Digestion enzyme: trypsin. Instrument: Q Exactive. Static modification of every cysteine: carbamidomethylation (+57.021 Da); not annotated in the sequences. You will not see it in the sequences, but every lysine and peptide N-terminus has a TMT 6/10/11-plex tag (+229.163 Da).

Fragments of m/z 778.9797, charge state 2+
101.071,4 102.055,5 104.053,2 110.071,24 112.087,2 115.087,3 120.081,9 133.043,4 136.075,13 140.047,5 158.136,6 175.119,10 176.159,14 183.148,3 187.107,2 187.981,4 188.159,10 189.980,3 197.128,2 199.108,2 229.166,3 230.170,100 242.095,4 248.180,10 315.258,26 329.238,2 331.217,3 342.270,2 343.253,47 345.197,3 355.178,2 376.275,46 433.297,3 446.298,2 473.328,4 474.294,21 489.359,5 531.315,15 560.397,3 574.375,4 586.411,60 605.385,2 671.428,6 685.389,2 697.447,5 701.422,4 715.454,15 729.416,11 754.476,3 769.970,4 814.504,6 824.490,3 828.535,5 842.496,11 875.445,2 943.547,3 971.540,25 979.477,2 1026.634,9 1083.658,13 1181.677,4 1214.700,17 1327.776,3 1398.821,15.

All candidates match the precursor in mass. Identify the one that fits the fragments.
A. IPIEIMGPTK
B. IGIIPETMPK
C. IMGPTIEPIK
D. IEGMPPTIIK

The answer is C. Totals of matched b and y ions: 5 for A, 5 for B, 15 for C and 5 for D.

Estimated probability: 0.99
Annotation:
102.055 imm(E)
104.053 imm(M)
199.108 internal-PT
230.170 cleaved tag
315.258 a1
343.253 b1
376.275 y1
446.298 a2
474.294 b2
489.359 y2
531.315 b3
586.411 y3
697.447 y4-H2O
701.422 a5
715.454 y4
729.416 b5
769.970 precursor-H2O²⁺
814.504 a6
824.490 b6-H2O
828.535 y5
842.496 b6
943.547 a7
971.540 b7
1026.634 y7
1083.658 y8
1181.677 b9
1214.700 y9